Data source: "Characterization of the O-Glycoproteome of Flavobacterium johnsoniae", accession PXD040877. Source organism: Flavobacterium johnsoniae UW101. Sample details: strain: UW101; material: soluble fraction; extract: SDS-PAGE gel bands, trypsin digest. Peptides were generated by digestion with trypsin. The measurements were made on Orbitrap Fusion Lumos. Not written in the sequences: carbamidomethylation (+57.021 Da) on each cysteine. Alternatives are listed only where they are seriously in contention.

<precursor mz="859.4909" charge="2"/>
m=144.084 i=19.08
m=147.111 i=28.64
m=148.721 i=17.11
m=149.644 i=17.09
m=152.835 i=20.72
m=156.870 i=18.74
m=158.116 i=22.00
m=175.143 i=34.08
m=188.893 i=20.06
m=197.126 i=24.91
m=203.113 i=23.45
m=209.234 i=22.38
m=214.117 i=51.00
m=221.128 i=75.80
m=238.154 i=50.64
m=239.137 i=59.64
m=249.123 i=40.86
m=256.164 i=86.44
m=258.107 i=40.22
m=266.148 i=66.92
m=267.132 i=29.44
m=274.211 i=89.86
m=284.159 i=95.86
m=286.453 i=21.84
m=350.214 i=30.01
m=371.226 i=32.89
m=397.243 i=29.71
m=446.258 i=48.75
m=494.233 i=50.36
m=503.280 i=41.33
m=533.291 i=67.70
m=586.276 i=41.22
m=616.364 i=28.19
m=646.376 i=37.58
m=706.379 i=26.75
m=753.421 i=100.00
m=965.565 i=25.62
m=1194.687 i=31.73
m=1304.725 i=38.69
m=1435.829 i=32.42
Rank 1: [Acetyl]-QLLQEVLVHLDQLK (prob. 85%)
Modifications: acetylation on the N-terminus
Molecular formula: C78H132N20O23
Monoisotopic mass: 1716.9774 Da
Backbone bonds with an ion: 6 of 13
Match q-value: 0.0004
Protein's organism: Flavobacterium johnsoniae
Measured neutral mass: 1716.967 Da
Fragment matches:
| m/z | ion |
|---|---|
| 147.111 | y1 |
| 256.164 | a2 |
| 266.148 | b2-H2O |
| 267.132 | b2-NH3 |
| 284.159 | b2 |
| 371.226 | y3-NH3 |
| 397.243 | b3 |
| 494.233 | internal-HLDQ |
| 503.280 | y4 |
| 616.364 | y5 |
| 965.565 | b8 |
| 1304.725 | y11-NH3 |